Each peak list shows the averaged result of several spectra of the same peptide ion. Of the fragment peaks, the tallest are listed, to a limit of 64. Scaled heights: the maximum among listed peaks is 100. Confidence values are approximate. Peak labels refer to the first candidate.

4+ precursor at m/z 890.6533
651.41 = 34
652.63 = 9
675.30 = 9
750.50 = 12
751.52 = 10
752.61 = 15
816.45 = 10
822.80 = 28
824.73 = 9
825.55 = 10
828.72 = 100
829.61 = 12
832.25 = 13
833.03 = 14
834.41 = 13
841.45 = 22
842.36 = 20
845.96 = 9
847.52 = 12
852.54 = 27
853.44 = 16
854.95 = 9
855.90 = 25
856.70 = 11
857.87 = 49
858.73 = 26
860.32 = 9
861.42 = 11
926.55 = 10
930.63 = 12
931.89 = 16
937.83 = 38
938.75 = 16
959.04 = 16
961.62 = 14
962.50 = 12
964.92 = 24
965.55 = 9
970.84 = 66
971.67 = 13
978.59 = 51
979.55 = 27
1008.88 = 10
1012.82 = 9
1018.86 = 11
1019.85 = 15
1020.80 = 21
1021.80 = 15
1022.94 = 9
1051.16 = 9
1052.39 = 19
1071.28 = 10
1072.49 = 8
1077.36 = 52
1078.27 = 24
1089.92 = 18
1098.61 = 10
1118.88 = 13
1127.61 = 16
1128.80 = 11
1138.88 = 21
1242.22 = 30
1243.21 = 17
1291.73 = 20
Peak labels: y5 at 651.41, y6 at 750.50, y8 at 978.59, b16++ at 1020.80, b18++ at 1127.61, b20++ at 1242.22, b20+++ at 828.72, b21++ at 1291.73, b24+++ at 970.84, b17++ or y9 at 1077.36, y8 isotope at 979.55
Matches:
1. IHVFHYS(+79.97)PNEDKNNTYITNDVNNVNENFK	80%
2. IHVFHY(+79.97)SPNEDKNNTYITNDVNNVNENFK	20%
The doubt is over which residue is modified.

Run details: Sample source (organism): Plasmodium falciparum. The technique used to fragment the peptides was CID. Fragment tolerance: 0.5 m/z.